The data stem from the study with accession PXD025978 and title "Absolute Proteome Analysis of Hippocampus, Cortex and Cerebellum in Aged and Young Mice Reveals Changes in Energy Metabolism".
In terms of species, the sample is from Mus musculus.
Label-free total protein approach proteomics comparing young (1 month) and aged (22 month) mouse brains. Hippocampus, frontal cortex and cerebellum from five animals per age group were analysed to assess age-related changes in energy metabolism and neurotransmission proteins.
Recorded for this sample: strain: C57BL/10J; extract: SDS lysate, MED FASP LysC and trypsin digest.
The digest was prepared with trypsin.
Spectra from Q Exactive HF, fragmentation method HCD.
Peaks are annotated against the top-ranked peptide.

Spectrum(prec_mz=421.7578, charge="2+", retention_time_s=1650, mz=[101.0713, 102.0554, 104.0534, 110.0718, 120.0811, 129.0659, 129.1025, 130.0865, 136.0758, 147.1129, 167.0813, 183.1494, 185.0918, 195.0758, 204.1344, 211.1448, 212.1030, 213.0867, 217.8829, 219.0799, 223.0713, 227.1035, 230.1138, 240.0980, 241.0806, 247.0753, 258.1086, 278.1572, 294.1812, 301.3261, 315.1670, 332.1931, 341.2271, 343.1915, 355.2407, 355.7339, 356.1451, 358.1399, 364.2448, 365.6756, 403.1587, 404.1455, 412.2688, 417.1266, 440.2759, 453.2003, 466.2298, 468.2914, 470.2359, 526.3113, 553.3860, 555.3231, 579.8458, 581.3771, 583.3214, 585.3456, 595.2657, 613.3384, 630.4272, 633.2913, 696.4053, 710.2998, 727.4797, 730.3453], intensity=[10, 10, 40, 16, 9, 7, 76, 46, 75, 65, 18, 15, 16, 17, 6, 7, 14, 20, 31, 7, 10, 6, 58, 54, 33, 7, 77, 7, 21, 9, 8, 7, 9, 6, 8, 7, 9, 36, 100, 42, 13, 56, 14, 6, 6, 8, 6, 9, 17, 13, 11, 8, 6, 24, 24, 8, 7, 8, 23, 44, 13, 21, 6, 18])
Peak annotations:
* 147.11 = y1 +K
* 630.43 = y5
* 727.48 = y6 +P
* 364.24 = y6++
* 213.09 = b2 +DP
* 470.24 = b4 +TR
* 583.32 = b5 +I
* 696.41 = b6 +I
* 129.10 = y1-H2O
* 130.09 = y1-NH3
* 355.24 = y6-H2O++
* 355.73 = y6-NH3++
* 195.08 = b2-H2O
* 185.09 = a2
* 555.32 = a5
* 468.29 = internal PTRI
* 581.38 = internal PTRII
Best match: DPTRIIK
Match probability: 98%
Lower-ranked matches: none
Formula: C37H67N11O11 | Calculated mass: 841.5022 Da | Precursor mass error: -1.3 ppm | Intensity explained: 35% | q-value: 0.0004 | Protein match: Neuronal cell adhesion molecule (Nrcam, Q810U4) | Position in protein: 538-544 | Neutral mass: 841.501 Da | Order taken from the database: T3-R4